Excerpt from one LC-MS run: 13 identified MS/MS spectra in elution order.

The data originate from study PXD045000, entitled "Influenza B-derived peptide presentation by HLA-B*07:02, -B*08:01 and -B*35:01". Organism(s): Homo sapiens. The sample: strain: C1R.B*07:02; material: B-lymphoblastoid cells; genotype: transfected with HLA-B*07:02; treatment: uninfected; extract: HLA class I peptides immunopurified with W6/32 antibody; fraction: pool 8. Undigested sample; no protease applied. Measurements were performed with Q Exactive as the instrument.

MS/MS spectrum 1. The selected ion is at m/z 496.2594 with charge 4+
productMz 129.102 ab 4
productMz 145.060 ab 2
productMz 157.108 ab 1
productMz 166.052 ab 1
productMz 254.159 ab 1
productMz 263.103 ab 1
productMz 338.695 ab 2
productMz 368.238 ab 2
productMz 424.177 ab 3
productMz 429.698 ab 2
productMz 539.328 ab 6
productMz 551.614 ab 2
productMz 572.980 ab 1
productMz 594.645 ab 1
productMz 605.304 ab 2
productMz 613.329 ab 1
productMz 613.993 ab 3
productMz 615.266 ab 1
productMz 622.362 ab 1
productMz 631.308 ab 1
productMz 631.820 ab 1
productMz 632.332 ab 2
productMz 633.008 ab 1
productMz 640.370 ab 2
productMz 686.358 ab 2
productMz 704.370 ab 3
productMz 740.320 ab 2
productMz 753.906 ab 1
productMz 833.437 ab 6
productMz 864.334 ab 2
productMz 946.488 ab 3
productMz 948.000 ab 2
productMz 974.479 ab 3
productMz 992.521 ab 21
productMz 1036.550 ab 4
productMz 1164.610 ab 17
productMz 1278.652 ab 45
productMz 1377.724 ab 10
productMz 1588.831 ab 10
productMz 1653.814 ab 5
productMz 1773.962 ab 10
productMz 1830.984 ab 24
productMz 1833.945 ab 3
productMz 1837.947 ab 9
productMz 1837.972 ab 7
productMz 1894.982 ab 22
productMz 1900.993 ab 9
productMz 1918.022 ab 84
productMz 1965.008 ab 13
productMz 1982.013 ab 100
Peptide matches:
* SGGKM(+15.99)KVNGAPREDARPVP	probable, 90%
Peak identities:
539.328  y5
1036.550  y9
1164.610  y11
1278.652  y12
1377.724  y13
551.614  y15^3+
1837.972  y17
613.329  y17^3+
1894.982  y18
948.000  y18^2+
632.332  y18^3+
145.060  b2
605.304  b6
704.370  b7
946.488  b10
631.308  y12-NH3^2+
1773.962  y17-CH4SO
1830.984  y18-CH4SO
686.358  b7-H2O
1653.814  b16-NH3
1982.013  parent

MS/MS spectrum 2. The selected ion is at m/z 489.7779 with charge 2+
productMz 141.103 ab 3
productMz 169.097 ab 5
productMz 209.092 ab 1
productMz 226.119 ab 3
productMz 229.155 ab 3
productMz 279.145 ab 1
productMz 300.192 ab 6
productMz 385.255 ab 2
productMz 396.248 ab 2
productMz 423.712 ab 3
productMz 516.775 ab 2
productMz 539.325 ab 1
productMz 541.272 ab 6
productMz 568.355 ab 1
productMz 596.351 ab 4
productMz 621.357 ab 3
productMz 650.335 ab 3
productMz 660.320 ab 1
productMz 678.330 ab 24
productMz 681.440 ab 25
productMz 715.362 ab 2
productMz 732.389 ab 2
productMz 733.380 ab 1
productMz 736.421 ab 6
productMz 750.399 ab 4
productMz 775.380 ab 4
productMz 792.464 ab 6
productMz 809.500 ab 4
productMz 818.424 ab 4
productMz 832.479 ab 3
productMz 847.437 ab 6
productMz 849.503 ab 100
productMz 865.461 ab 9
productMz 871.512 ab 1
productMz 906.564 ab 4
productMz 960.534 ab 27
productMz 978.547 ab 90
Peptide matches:
* EPRGPGRPL	probable, 90%
* EPRGRPGPI	unlikely, 5%
More than one sequence is compatible with the scan.
Peak identities (top candidate):
229.155  y2
385.255  y3
539.325  y5
596.351  y6
849.503  y8
750.399  b7
832.479  y8-NH3
209.092  b2-H2O
732.389  b7-H2O
733.380  b7-NH3
978.547  parent
621.357  internal PRGPGR

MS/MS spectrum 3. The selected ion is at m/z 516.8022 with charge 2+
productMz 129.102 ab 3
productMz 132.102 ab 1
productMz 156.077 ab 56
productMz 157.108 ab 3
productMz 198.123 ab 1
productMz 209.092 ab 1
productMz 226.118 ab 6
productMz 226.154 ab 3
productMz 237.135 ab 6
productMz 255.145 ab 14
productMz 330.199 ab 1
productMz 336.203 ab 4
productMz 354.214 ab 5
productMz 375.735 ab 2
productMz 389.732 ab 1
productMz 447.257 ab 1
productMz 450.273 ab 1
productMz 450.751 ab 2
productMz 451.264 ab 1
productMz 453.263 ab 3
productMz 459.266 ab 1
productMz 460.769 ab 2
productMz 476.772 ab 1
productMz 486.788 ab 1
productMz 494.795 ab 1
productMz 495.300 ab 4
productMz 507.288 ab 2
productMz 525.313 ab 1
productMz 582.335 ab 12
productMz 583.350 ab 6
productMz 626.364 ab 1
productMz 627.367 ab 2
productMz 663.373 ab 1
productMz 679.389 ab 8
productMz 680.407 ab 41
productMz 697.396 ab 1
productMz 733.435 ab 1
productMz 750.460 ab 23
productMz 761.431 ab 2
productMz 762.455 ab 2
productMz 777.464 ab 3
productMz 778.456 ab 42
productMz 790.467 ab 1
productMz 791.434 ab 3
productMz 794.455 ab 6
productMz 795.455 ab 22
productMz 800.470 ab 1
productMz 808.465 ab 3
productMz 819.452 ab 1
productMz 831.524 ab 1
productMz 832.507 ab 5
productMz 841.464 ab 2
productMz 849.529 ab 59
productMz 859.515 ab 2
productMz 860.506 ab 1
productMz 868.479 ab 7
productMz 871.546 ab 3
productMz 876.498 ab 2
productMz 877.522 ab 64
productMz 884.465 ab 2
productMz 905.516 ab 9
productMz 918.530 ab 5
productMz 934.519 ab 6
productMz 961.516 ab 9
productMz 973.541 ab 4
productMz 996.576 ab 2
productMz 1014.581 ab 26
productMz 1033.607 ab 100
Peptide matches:
* RPIASGPVVH	confident, 99%
Peak identities:
156.077  y1
255.145  y2
354.214  y3
451.264  y4
876.498  y9
525.313  b5
582.335  b6
679.389  b7
778.456  b8
389.732  b8^2+
877.522  b9
336.203  y3-H2O
237.135  b2-NH3
761.431  b8-NH3
859.515  b9-H2O
860.506  b9-NH3
750.460  a8
849.529  a9

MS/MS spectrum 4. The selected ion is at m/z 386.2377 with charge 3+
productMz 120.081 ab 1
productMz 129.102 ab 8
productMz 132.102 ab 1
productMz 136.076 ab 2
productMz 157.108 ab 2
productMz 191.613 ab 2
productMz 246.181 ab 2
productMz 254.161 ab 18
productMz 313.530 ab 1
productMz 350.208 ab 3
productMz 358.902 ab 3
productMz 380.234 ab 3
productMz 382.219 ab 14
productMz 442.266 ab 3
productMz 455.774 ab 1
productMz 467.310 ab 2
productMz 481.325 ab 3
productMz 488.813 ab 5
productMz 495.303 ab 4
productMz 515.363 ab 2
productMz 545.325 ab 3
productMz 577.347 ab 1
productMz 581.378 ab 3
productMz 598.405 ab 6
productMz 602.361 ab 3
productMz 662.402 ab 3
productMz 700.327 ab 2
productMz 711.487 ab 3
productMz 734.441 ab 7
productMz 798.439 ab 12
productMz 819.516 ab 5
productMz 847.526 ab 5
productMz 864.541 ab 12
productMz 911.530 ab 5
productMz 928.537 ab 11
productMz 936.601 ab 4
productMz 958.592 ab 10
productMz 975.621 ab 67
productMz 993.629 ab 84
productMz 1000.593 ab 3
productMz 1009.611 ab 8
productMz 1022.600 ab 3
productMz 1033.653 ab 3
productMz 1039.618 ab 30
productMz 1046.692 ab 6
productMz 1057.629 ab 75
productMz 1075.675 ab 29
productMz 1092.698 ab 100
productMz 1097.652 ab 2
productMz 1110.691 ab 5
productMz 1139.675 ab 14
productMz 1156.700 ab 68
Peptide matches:
* RPQLM(+15.99)RLKV	probable, 90%
Peak identities:
246.181  y2
515.363  y4
662.402  y5
1000.593  y8
254.161  b2
382.219  b3
191.613  b3^2+
495.303  b4
798.439  b6
911.530  b7
1039.618  b8
598.405  y5-CH4SO
711.487  y6-CH4SO
936.601  y8-CH4SO
734.441  b6-CH4SO
847.526  b7-CH4SO
975.621  b8-CH4SO
1022.600  b8-NH3
467.310  a4
380.234  parent-H2O^3+
1156.700  parent

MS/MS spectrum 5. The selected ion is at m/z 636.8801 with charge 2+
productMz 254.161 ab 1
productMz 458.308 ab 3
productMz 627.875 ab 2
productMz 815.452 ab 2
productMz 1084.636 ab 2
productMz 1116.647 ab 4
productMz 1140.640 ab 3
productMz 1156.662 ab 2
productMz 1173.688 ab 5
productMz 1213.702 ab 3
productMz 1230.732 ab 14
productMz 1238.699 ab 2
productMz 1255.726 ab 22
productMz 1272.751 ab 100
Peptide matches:
* RPRYLEIRAV	probable, 90%
Peak identities:
458.308  y4
1116.647  y9
254.161  b2
815.452  b6
1084.636  b8
627.875  parent-H2O^2+
1272.751  parent

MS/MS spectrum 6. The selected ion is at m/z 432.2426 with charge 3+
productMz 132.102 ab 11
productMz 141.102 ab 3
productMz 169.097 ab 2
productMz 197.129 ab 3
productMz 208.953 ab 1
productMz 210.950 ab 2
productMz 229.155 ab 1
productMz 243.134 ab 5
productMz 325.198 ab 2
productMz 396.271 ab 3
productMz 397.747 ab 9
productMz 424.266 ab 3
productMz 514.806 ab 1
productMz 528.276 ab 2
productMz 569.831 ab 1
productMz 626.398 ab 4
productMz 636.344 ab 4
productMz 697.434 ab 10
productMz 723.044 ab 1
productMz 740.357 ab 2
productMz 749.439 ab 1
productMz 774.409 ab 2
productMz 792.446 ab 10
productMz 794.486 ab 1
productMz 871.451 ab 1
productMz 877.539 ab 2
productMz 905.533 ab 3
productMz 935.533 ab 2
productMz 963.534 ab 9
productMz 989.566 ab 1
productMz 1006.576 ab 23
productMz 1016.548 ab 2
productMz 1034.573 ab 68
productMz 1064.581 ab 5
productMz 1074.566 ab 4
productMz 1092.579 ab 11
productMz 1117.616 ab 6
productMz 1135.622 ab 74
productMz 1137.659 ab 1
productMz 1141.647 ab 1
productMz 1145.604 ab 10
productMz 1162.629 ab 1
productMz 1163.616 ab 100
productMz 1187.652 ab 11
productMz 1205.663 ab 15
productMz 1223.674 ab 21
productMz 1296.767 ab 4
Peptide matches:
* APRVPDRLEEL	confident, 99%
Peak identities:
132.102  y1
871.451  y7
1223.674  y10
169.097  b2
325.198  b3
424.266  b4
636.344  b6
792.446  b7
905.533  b8
1034.573  b9
1163.616  b10
243.134  y2-H2O
1205.663  y10-H2O
1145.604  b10-H2O
141.102  a2
396.271  a4
877.539  a8
1006.576  a9
1135.622  a10
197.129  internal VP
528.276  internal RLEE
740.357  internal PDRLEE

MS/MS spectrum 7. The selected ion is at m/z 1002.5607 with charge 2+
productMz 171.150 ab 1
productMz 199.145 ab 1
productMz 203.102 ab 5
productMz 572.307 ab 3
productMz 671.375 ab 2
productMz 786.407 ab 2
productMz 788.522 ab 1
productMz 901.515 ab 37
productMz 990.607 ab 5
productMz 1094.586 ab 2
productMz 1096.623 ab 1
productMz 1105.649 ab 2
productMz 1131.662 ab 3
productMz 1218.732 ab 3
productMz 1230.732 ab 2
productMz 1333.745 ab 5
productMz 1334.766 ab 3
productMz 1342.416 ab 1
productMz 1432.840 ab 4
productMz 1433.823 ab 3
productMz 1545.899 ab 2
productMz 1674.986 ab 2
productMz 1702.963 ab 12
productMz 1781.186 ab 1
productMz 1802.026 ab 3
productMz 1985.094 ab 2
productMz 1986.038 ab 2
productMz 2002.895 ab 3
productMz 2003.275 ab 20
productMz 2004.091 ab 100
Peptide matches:
* VSGSQIVDIDKRKYLVPS	probable, 90%
Peak identities:
203.102  y2
990.607  y8
1105.649  y9
1218.732  y10
1333.745  y11
1432.840  y12
1545.899  y13
572.307  b6
671.375  b7
786.407  b8
1702.963  b15
1802.026  b16
901.515  b16^2+

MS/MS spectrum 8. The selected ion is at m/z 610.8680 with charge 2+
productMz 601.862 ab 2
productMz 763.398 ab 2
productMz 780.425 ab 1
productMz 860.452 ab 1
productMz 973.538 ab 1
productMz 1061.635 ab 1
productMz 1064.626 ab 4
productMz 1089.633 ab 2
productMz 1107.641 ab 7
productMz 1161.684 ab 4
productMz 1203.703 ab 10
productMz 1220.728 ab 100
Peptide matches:
* RPSPWRPLVL	probable, 90%
Peak identities:
1064.626  y9
780.425  b6
1089.633  b9
763.398  b6-NH3
860.452  b7-NH3
973.538  b8-NH3
1061.635  a9
601.862  parent-H2O^2+
1220.728  parent

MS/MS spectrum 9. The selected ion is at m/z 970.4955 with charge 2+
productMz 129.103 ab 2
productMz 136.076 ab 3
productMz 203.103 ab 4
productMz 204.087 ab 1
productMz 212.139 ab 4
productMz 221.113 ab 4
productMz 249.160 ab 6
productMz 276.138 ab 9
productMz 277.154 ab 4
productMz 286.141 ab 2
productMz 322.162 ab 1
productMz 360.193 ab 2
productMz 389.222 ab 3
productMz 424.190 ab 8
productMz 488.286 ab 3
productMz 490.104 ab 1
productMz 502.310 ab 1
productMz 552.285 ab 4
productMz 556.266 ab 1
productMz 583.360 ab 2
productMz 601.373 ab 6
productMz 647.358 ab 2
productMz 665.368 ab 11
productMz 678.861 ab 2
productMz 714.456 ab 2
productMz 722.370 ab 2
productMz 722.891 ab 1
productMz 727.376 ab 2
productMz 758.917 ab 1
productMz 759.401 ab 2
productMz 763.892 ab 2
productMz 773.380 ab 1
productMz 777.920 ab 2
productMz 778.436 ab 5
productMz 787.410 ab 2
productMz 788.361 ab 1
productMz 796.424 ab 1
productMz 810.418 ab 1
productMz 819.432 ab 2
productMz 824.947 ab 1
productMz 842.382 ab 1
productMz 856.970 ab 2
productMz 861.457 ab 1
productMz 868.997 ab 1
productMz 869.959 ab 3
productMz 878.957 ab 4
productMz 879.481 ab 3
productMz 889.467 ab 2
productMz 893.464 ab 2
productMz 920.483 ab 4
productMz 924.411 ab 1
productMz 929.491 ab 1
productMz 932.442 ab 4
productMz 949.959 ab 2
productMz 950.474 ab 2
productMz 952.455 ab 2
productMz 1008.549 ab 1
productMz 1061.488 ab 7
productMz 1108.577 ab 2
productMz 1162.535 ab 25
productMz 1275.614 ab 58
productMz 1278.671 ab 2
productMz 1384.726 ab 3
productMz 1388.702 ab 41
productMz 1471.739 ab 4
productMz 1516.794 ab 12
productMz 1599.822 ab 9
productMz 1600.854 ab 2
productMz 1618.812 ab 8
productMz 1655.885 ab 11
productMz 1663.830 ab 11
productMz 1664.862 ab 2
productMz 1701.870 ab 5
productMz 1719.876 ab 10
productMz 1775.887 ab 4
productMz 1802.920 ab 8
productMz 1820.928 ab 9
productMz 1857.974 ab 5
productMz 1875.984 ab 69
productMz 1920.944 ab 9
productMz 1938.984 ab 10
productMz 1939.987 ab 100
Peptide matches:
* YLM(+15.99)KILTERGYSFTTT	confident, 99%
Peak identities:
221.113  y2
322.162  y3
556.266  y5
932.442  y8
1061.488  y9
1162.535  y10
1275.614  y11
1388.702  y12
1516.794  y13
1663.830  y14
277.154  b2
424.190  b3
552.285  b4
665.368  b5
1008.549  b8
1384.726  b11
1471.739  b12
1618.812  b13
1719.876  b14
1820.928  b15
203.103  y2-H2O
360.193  b3-CH4SO
488.286  b4-CH4SO
601.373  b5-CH4SO
647.358  b5-H2O
714.456  b6-CH4SO
727.376  b12-H2O^2+
1655.885  b14-CH4SO
1701.870  b14-H2O
1802.920  b15-H2O
249.160  a2
1939.987  parent
276.138  internal M(+15.99)K
389.222  internal LM(+15.99)K
136.076  Imm-Y

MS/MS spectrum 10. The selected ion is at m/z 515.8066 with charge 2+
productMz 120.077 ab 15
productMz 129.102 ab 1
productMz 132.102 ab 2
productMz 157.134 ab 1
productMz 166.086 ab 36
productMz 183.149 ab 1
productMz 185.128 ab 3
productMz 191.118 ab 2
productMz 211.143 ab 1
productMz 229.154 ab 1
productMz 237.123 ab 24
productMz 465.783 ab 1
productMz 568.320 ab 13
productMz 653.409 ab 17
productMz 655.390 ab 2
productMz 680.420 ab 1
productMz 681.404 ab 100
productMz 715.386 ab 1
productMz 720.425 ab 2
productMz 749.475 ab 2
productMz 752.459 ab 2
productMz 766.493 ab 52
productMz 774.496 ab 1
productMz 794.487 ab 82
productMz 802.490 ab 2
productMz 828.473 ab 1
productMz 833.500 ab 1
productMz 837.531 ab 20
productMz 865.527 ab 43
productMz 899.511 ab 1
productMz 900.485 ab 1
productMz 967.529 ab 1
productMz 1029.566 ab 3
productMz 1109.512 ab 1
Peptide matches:
* RPLSGGLIAF	probable, 90%
Peak identities:
166.086  y1
237.123  y2
568.320  b6
681.404  b7
794.487  b8
865.527  b9
653.409  a7
766.493  a8
837.531  a9
157.134  internal IA-CO
183.149  internal PL-CO
185.128  internal IA
211.143  internal PL

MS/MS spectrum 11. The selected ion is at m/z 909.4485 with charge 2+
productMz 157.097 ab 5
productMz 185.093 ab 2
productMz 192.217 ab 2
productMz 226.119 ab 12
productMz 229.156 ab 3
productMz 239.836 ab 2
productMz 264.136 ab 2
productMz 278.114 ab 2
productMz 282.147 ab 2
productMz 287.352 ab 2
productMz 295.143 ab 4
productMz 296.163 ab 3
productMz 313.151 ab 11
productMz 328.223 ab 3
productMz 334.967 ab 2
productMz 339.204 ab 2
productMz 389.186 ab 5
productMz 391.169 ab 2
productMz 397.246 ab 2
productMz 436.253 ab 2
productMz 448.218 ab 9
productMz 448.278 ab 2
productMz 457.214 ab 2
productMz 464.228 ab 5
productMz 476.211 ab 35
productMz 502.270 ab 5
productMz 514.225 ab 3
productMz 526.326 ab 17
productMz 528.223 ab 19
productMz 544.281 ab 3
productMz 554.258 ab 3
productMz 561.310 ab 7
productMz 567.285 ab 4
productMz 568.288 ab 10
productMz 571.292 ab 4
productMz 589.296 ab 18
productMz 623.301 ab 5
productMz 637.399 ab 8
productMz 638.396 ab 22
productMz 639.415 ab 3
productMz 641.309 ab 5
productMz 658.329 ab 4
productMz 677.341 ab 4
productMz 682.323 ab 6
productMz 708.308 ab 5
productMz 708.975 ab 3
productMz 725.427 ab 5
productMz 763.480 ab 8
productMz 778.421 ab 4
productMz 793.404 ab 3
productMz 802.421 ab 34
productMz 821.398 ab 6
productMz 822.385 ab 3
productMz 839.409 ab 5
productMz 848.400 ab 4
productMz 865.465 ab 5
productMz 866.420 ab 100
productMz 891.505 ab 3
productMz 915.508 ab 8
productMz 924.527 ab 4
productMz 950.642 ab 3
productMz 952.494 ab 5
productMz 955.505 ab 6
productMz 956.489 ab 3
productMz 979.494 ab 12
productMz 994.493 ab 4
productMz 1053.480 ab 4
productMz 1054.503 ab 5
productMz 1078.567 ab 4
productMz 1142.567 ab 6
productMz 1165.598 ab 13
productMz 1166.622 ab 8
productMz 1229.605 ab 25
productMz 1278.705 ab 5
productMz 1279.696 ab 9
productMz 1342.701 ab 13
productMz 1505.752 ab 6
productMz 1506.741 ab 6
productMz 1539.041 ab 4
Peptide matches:
* SPQYISYIPQIHM(+15.99)GPA	confident, 99%
Peak identities:
391.169  y4
528.223  y5
641.309  y6
866.420  y8
979.494  y9
1142.567  y10
1229.605  y11
1342.701  y12
1505.752  y13
185.093  b2
313.151  b3
476.211  b4
589.296  b5
839.409  b7
952.494  b8
226.119  y3-H2O
464.228  y5-CH4SO
802.421  y8-CH4SO
915.508  y9-CH4SO
1078.567  y10-CH4SO
1165.598  y11-CH4SO
295.143  b3-H2O
571.292  b5-H2O
658.329  b6-H2O
821.398  b7-H2O
157.097  a2
448.218  a4
339.204  internal IPQ
389.186  internal PQY
502.270  internal PQYI
623.301  internal PQIHM(+15.99)

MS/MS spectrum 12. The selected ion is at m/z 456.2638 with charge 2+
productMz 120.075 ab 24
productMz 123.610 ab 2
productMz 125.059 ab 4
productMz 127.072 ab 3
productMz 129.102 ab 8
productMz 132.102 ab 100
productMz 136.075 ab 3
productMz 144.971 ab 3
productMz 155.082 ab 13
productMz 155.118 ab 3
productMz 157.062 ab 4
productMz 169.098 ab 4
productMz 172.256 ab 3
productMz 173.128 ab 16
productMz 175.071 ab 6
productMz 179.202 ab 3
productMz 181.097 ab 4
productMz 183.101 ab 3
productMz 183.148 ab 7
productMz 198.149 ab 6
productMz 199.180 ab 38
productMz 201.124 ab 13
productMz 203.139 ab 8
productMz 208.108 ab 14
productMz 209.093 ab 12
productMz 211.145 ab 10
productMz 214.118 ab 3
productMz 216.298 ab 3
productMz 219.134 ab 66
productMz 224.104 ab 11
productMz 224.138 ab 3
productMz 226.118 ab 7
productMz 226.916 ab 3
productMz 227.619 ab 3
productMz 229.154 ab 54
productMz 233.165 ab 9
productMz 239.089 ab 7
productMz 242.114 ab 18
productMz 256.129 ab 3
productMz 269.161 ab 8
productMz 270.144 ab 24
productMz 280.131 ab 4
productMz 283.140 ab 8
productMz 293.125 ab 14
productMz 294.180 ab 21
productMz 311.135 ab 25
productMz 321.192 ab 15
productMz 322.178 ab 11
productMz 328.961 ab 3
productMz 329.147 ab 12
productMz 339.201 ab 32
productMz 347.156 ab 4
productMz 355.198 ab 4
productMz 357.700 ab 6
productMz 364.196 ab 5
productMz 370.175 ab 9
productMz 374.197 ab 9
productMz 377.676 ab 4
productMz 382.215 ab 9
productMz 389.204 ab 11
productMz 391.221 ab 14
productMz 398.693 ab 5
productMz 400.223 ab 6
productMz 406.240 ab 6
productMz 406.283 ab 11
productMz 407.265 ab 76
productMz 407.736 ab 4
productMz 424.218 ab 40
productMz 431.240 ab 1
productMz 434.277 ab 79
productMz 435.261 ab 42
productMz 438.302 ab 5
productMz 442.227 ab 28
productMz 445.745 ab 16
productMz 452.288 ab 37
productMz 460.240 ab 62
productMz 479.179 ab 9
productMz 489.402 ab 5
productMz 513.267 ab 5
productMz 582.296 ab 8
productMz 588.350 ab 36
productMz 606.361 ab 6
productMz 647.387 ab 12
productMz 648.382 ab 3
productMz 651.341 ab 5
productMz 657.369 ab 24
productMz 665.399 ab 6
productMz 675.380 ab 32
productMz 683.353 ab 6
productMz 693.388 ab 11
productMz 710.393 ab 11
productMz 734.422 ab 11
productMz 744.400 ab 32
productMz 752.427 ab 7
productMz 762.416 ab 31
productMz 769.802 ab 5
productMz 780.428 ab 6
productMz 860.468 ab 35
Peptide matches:
* QPLIPGSSL	confident, 99%
Peak identities:
132.102  y1
219.134  y2
460.240  y5
226.118  b2
339.201  b3
452.288  b4
606.361  b6
693.388  b7
780.428  b8
201.124  y2-H2O
442.227  y5-H2O
208.108  b2-H2O
209.093  b2-NH3
321.192  b3-H2O
322.178  b3-NH3
434.277  b4-H2O
435.261  b4-NH3
588.350  b6-H2O
675.380  b7-H2O
762.416  b8-H2O
665.399  a7
752.427  a8
155.082  internal PG
157.062  internal SS-H2O
175.071  internal SS
183.148  internal PL-CO
211.145  internal PL
224.104  internal PGS-H2O
242.114  internal PGS
329.147  internal PGSS
355.198  internal IPGS

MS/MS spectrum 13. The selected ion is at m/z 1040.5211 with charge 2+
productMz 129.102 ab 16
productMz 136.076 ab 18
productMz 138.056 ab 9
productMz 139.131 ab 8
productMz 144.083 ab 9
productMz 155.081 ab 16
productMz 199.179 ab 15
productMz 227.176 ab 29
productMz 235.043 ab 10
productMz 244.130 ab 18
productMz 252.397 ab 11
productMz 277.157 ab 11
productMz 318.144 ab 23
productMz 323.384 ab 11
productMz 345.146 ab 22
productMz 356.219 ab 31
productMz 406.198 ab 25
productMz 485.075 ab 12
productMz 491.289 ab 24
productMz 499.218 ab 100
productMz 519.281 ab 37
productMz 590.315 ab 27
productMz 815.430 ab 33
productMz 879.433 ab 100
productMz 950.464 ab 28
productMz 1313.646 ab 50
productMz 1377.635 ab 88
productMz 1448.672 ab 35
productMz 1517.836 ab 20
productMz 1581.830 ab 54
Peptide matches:
* LLEYIAPM(+15.99)TEKLYPGYY	probable, 90%
Peak identities:
345.146  y2
499.218  y4
1377.635  y11
1448.672  y12
227.176  b2
356.219  b3
519.281  b4
1581.830  b13
1313.646  y11-CH4SO
199.179  a2
491.289  a4
155.081  internal PG
277.157  internal YI
318.144  internal YPG
406.198  internal LEY
136.076  Imm-Y